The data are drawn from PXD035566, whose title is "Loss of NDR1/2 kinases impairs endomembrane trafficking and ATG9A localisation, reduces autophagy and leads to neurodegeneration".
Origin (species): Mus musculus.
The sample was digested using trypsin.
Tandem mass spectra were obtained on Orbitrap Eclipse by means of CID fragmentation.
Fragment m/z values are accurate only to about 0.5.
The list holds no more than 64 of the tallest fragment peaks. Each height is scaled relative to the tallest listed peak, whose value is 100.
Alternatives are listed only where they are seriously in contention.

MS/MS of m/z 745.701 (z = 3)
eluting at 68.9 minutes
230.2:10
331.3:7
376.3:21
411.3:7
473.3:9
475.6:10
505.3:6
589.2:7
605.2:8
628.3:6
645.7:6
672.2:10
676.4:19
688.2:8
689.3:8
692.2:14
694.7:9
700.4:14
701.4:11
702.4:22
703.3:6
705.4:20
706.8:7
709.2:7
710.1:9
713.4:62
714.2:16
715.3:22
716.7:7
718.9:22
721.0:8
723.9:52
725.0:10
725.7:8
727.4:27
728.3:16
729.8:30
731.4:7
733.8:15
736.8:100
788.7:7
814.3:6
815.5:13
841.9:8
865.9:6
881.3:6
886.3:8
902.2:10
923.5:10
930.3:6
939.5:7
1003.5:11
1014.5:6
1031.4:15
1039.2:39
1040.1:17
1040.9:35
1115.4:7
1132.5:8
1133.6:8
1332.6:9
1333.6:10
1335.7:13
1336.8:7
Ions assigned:
- 376.3: y1 +K[TMT6plex]
- 331.3: y3++ +RE
- 411.3: y4++ +C[Carbamidomethyl]
- 713.4: y9++
- 841.9: y12++ +SVA
- 923.5: y13++ +Y
- 881.3: b6
- 865.9: b12++
- 930.3: b13++ +E
Assignment: [TMT6plex]-C[Carbamidomethyl]YSVAAQFEEC[Carbamidomethyl]REK[TMT6plex]
P(correct): 90%
Elemental formula: C90[13C]8H153N23[15N]2O30S2 | Monoisotopic mass: 2234.0866 Da | Intensity explained: 14% | From protein: DnaJ heat shock protein family (Hsp40) member C13 (Dnajc13, D4AFX7) | Position in protein: 1485-1498 | Organism: Mus musculus | Observed mass: 2234.081 Da